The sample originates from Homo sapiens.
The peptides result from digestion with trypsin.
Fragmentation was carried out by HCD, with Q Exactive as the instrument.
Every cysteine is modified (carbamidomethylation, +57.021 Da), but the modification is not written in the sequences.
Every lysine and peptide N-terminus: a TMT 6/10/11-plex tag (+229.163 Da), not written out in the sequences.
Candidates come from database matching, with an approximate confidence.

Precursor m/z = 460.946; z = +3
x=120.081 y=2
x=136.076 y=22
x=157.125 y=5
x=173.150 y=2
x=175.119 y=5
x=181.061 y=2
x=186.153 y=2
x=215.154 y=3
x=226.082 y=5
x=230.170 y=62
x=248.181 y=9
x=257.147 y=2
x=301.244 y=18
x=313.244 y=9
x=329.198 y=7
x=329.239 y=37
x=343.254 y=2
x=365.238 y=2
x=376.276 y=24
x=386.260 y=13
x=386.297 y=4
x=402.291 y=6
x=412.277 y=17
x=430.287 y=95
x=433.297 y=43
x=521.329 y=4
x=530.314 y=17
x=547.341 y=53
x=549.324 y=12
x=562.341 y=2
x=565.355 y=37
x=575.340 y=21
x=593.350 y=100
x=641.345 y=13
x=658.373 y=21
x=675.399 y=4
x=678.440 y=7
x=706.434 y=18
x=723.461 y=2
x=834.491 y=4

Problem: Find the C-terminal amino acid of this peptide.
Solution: K, lysine.

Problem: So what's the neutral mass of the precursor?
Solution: The m/z less the proton mass (1.00728), all multiplied by 3, is 1379.816 Da.

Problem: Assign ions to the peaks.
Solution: {"376.276": "y1 +K", "433.297": "y2 +G", "547.341": "y3 +N", "675.399": "y4 +Q", "329.239": "b1 +V", "430.287": "b2 +T", "593.350": "b3 +Y", "706.434": "b4 +L", "834.491": "b5 +Q", "530.314": "y3-17", "658.373": "y4-17", "412.277": "b2-18", "575.340": "b3-18", "301.244": "a1", "402.291": "a2", "565.355": "a3", "678.440": "a4", "136.076": "imm Y", "230.170": "intact tag"}

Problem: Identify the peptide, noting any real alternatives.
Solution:
  VTYLQNGK, confident

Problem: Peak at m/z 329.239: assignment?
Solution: The peak at m/z 329.239 belongs to b1, i.e. the first residue (V), charge 1+.